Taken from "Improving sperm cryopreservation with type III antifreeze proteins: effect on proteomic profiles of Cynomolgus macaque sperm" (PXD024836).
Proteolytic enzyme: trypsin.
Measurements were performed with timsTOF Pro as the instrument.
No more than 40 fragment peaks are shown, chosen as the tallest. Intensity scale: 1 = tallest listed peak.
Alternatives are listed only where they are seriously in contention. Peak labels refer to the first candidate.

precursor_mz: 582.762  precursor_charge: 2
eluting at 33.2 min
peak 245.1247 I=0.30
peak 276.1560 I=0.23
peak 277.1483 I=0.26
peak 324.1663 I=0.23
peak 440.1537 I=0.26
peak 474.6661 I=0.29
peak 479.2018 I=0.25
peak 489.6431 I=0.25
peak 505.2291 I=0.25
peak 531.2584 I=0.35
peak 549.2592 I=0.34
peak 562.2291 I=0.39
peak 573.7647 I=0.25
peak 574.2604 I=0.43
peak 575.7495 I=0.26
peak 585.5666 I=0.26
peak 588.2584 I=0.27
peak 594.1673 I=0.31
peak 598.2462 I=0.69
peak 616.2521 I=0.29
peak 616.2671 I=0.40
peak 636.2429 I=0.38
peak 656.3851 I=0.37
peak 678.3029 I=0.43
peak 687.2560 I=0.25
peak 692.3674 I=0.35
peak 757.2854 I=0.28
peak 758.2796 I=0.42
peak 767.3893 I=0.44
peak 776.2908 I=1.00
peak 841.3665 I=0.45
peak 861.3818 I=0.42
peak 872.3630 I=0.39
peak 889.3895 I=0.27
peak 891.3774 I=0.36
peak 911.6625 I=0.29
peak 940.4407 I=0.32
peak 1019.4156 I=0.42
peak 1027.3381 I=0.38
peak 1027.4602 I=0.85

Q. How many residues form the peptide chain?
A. 9 residues.

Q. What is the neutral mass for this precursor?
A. Take the m/z, subtract 1.00728, multiply what remains by 2, and you get 1163.509 Da.

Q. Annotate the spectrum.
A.
276.1560	y_2 +EK
549.2592	y_4 +C[+57.0215]I
678.3029	y_5 +E
841.3665	y_6 +Y
940.4407	y_7 +V
1027.4602	y_8 +S
324.1663	b_3 +HSV
616.2671	b_5 +YE
776.2908	b_6 +C[+57.0215]
889.3895	b_7 +I
531.2584	y_4-H2O
505.2291	y_8-H2O^2+
598.2462	b_5-H2O
758.2796	b_6-H2O
861.3818	a_7
573.7647	precursor-H2O^2+
574.2604	precursor-NH3^2+

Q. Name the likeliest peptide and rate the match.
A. {"HSVYEC[+57.0215]IEK": 0.99}

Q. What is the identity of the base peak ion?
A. The peak at m/z 776.2908 is the ion b_6, which here means the first 6 residues (HSVYEC), charge 1+.